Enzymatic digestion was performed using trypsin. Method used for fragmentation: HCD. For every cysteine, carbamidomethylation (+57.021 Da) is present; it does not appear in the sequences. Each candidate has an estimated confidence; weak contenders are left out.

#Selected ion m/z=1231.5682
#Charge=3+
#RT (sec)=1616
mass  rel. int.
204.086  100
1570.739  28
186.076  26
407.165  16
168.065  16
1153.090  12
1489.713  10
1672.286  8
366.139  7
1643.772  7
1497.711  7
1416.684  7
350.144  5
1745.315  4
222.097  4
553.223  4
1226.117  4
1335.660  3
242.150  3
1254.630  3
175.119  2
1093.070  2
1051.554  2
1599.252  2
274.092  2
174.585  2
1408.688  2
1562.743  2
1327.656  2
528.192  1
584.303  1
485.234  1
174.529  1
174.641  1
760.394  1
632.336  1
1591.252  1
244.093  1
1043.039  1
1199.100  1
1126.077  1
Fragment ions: 175.119 = y1 +R, 632.336 = y5, 760.394 = y6 +Q, 242.150 = b2 +LQ, 485.234 = b4 +QD, 584.303 = b5 +V, 168.065 = HexNAc-2H2O oxonium, 186.076 = HexNAc-H2O oxonium, 204.086 = HexNAc oxonium, 366.139 = HexHexNAc oxonium, 528.192 = Hex2HexNAc oxonium, 1051.554 = Y0 2+, 1153.090 = Y1 2+, 1226.117 = Y1+Fuc 2+, 1254.630 = Y2 2+, 1327.656 = Y2+Fuc 2+, 1335.660 = Y3 2+, 1416.684 = Y4 2+, 1497.711 = Y5 2+, 244.093 = int. QD
Ranked matches:
1) LQQDVLQFQKNQTNLER carrying about 1591 Da of N-glycan of unsettled composition, 90%